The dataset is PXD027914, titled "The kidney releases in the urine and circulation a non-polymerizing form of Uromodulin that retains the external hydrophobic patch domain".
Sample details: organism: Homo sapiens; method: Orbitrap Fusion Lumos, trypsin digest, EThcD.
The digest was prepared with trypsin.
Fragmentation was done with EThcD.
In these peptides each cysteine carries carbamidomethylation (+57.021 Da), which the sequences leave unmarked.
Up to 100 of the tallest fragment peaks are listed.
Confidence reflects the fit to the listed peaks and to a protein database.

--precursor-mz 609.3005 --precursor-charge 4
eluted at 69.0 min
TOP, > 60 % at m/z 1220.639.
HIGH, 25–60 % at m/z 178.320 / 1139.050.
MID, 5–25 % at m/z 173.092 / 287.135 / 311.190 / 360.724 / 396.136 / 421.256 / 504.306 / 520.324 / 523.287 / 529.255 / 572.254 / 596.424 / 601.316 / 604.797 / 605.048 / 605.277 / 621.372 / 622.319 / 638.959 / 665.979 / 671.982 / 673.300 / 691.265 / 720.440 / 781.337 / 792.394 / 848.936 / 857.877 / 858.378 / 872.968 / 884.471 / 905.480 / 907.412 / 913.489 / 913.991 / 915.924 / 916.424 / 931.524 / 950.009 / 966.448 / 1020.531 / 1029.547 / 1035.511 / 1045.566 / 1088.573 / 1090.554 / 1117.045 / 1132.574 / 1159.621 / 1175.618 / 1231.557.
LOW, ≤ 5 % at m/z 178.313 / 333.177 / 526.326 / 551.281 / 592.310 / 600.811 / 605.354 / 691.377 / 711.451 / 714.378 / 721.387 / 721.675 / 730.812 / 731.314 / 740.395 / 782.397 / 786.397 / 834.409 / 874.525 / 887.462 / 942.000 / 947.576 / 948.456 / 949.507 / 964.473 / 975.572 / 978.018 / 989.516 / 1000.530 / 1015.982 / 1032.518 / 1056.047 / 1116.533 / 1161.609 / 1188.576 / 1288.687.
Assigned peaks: {"y3 +FVR": 421.256, "y4 +V": 520.324, "y5 +T": 621.372, "y5²⁺": 311.190, "y6 +V": 720.440, "y6²⁺": 360.724, "y16²⁺": 949.507, "y17²⁺ +G": 978.018, "z4": 504.306, "z5 +T": 605.354, "z8 +GIV": 874.525, "z9 +T": 975.572, "z15²⁺": 872.968, "z18²⁺ +TGH": 1020.531, "z19²⁺ +A": 1056.047, "b15²⁺": 857.877, "b15³⁺": 572.254, "b16²⁺ +V": 907.412, "b16³⁺": 605.277, "b17³⁺ +T": 638.959, "b18³⁺ +V": 671.982, "c3 +M[+15.9949]CA": 396.136, "c6 +TGH": 691.265, "c9²⁺ +RPI": 529.255, "c11²⁺ +CQ": 673.300, "c12²⁺ +D": 730.812, "c13²⁺ +T": 781.337, "c16²⁺ +GIV": 915.924, "c17²⁺ +T": 966.448, "c18²⁺ +V": 1015.982, "c20²⁺ +FV": 1139.050, "precursor-H2O⁴⁺": 604.797, "precursor-NH3⁴⁺": 605.048, "c12²⁺+i": 731.314, "b15²⁺+i": 858.378, "c16²⁺+i": 916.424}
Interpretation: M[+15.9949]CATGHRPICQDTGIVTVFVR 99%
Modifications: oxidation on M1 | Elemental formula: C102H168N32O31S3 | Calculated mass: 2433.1715 Da | Intensity explained: 43% | Observed mass: 2433.173 Da | Order taken from the database: M1-C2, R7-I9, C10-Q11, G14-I15, F19-V20